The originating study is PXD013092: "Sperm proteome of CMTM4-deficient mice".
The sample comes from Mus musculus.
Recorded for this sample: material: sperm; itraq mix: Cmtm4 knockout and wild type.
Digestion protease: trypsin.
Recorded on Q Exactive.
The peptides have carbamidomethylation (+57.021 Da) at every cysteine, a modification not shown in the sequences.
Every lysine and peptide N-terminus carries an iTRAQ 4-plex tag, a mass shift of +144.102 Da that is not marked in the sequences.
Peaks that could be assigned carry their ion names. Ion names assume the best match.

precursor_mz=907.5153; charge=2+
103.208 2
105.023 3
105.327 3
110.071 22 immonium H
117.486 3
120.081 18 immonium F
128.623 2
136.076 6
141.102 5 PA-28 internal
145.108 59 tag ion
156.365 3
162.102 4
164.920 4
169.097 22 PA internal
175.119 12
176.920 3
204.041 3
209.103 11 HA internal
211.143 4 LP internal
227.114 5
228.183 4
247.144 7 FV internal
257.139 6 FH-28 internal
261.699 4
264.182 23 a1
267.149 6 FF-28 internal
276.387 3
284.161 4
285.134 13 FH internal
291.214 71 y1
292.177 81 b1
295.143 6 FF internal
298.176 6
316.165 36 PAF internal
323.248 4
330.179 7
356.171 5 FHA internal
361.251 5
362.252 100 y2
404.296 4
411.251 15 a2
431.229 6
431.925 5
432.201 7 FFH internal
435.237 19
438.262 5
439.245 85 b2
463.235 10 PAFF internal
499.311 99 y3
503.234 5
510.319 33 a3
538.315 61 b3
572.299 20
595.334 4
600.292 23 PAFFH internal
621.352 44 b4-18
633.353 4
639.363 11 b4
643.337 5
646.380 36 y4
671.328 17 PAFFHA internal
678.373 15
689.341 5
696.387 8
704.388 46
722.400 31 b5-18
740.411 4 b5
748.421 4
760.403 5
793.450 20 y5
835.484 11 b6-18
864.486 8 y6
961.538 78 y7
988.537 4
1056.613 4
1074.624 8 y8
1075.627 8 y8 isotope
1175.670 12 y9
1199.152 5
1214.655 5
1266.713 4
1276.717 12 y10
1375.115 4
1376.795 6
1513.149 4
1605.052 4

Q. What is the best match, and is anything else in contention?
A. FFVTTLPAFFHAK, confident, 99%